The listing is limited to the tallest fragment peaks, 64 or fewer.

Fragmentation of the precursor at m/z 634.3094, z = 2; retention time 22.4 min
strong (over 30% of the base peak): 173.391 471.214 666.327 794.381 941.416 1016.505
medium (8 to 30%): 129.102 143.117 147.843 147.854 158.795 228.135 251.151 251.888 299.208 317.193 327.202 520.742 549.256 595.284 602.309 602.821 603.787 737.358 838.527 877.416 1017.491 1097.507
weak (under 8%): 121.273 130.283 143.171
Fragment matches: y3+ 317.193, y5+ 595.284, y6+ 666.327, y7+ 737.358, y8+ 794.381, y9+ 941.416, y9++ 471.214, y10++ 520.742, y11+ 1097.507, y11++ 549.256, b3+ 228.135, b4+ 327.202, y9-CH4SO+ 877.416, a2+ 143.117, a4+ 299.208, prec-CH4SO++ 602.309
Peptide call: AVGVM[Oxidation]GAAYDAAR (99%)
Modified residues: oxidation on M5; Elemental formula: C53H86N16O18S; Error: +1.2 ppm; Intensity explained: 68%; Bonds covered: 8 of 12; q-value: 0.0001; Source protein: Acyl-CoA dehydrogenase (mmgC2, A0A0D8FX33)

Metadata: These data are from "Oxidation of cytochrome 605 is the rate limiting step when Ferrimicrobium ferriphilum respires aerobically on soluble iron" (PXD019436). The sample material stems from Ferrimicrobium acidiphilum DSM 19497. Sample conditions: run type: fraction series; strain: DSM 19497; material: cells; fraction: basic reverse phase fraction 08. Proteins were proteolysed with trypsin. Precursors were fragmented using HCD; instrument: Orbitrap Fusion.